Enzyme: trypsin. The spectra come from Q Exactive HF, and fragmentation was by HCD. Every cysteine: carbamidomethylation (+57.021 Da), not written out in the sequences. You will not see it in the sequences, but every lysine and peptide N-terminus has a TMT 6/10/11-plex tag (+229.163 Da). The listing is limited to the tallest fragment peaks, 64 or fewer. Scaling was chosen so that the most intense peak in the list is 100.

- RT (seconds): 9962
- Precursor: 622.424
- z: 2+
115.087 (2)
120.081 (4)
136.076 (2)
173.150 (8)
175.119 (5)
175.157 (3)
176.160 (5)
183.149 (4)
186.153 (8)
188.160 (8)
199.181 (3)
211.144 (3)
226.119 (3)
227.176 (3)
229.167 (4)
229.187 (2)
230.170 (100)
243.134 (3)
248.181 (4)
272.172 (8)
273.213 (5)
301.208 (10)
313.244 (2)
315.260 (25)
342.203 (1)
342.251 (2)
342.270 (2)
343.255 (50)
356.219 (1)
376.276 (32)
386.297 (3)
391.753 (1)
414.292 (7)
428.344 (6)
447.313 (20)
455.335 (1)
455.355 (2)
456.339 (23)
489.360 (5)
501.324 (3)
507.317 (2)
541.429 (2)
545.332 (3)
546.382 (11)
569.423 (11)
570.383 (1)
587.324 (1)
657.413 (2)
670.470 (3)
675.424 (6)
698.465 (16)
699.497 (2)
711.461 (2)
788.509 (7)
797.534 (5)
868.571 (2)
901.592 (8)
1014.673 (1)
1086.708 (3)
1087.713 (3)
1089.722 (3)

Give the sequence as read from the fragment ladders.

The precursor at m/z 622.424 with charge 2+ has a neutral mass of 1242.833 Da.

Start at 19.018 (water plus a proton) and follow the y series from the C-terminus:
y1 376.276: +357.258 = K(+229.16)
y2 447.313: +71.037 = A
y3 546.382: +99.069 = V
y4 675.424: +129.042 = E
y5 788.509: +113.085 = L/I
y6 901.592: +113.083 = L/I
Going from the last y ion to the whole peptide (MH+): 342.25 = L/I with the terminal +229.16

b ladder, read from the N-terminal end, beginning with a proton (1.007):
b1 343.255: +342.248 = L/I with the terminal +229.16
b2 456.339: +113.084 = L/I
b3 569.423: +113.084 = L/I
b4 698.465: +129.042 = E
b5 797.534: +99.069 = V
b6 868.571: +71.037 = A
The whole peptide (MH+ - H2O) lies 357.26 above the last b ion, matching K(+229.16)

The match is LILEVAK (calculated mass 1242.832 Da). The mass differences alone cannot distinguish L from I.

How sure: firm, 99%
Peak assignments: 199.181 [IL-CO internal]; 227.176 [IL internal]; 230.170 [whole tag]; 243.134 [LE internal]; 315.260 [a1]; 342.203 [LEV internal]; 343.255 [b1]; 356.219 [ILE internal]; 376.276 [y1]; 428.344 [a2]; 447.313 [y2]; 456.339 [b2]; 541.429 [a3]; 546.382 [y3]; 569.423 [b3]; 657.413 [y4-H2O]; 670.470 [a4]; 675.424 [y4]; 698.465 [b4]; 788.509 [y5]; 797.534 [b5]; 868.571 [b6]; 901.592 [y6]